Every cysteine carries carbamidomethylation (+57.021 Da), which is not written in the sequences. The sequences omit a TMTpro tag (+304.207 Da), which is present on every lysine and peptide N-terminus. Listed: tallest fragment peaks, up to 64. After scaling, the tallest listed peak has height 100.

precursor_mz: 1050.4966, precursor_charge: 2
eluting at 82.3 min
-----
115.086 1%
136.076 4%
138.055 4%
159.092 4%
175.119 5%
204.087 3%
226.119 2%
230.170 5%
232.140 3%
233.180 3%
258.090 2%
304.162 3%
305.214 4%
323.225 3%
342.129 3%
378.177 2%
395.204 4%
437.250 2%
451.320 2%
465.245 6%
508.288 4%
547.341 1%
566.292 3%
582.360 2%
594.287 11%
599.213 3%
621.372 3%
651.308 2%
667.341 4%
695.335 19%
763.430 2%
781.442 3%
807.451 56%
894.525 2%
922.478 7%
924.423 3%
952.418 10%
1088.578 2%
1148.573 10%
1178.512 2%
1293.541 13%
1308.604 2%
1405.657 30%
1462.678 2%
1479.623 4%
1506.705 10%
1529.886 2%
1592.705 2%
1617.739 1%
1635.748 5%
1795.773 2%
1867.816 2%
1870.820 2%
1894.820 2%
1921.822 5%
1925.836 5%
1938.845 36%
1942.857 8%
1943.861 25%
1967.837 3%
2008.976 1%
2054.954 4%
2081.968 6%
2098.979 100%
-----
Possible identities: {"CETPCPEDWLLYGR": "99%"}
PTMs: only the fixed ones; Elemental formula: C86[13C]7H139N21[15N]2O28S2; Calculated mass: 2098.9777 Da; Mass error: +0.5 ppm; Cleavages seen: 12 of 13; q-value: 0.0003; Protein match: C-type lectin domain family 2 member L (Clec2l, Q0ZCA7); Location: 93-106
Labelled peaks: 175.12 (y1), 232.14 (y2), 395.20 (y3), 508.29 (y4), 621.37 (y5), 807.45 (y6), 922.48 (y7), 1148.57 (y9), 1308.60 (y10), 1405.66 (y11), 1506.71 (y12), 1635.75 (y13), 465.25 (b1), 594.29 (b2), 695.34 (b3), 952.42 (b5), 1178.51 (b7), 1293.54 (b8), 1479.62 (b9), 1592.71 (b10), 378.18 (y3-NH3), 1617.74 (y13-H2O), 437.25 (a1), 566.29 (a2), 667.34 (a3), 924.42 (a5), 258.09 (int. PC), 342.13 (int. PED), 599.21 (int. PCPED), 136.08 (imm(Y)), 159.09 (imm(W)), 305.21 (intact tag)

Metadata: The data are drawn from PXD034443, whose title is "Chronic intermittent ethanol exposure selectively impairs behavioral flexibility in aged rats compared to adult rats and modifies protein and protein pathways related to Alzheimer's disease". Sample from Rattus norvegicus. Sample details: material: hippocampus; time: young adult (8 weeks old at start); tmt mix: ethanol gavage and water gavage rats; fraction: 19. Proteolysis was carried out with trypsin. Tandem mass spectra were obtained on Q Exactive HF.